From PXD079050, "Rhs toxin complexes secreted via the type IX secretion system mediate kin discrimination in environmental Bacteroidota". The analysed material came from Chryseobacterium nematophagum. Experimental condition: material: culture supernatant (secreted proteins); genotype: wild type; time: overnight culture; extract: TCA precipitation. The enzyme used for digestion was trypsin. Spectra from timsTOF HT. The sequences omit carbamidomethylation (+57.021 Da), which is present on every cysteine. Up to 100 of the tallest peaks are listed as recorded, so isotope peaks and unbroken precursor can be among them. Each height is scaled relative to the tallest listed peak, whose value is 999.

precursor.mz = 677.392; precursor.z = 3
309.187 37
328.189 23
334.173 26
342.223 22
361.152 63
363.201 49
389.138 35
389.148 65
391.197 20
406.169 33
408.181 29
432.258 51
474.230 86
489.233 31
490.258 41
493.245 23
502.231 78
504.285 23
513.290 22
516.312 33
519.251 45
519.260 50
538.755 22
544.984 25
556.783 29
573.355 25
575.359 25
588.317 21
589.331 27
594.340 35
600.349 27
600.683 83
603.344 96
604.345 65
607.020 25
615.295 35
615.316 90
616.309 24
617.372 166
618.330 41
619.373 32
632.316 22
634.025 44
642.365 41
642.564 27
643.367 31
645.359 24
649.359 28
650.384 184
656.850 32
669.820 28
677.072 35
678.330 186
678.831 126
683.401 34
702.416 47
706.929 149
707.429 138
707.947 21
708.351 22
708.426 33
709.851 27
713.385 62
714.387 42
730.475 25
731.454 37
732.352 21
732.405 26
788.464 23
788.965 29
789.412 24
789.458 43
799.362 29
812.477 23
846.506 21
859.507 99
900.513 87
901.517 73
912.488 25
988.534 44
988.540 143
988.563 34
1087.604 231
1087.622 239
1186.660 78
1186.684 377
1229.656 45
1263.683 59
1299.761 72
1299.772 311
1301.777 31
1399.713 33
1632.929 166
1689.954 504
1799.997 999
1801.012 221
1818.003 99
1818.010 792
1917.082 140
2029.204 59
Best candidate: LVQGGYIIVVEEIGKGISR, probability 99%
Modifications: none
Molecular formula: C92H156N24O27
Calculated mass: 2029.1572 Da
Bonds covered: 13 of 18
Precursor neutral mass: 2029.154 Da
Residues whose order the peaks leave open: E12-I13, G14-K15, G16-R19
Peak assignments: 309.187 y(6)++; 328.189 internal VVE; 334.173 internal GYI; 391.197 internal GGYI; 406.169 internal QGGY; 432.258 y(4)+; 600.349 y(6)-NH3+; 617.372 y(6)+; 618.330 b(6)+; 650.384 y(12)++; 706.929 y(13)++; 707.429 y(13)++ iso1; 788.464 y(14)++; 788.965 y(14)++ iso1; 859.507 y(8)+; 900.513 y(17)-H2O++; 988.540 y(9)+; 1087.604 y(10)+; 1186.684 y(11)+; 1299.761 y(12)+; 1632.929 y(15)+; 1689.954 y(16)+; 1799.997 y(17)-H2O+; 1801.012 y(17)-H2O+ iso1; 1818.010 y(17)+; 1917.082 y(18)+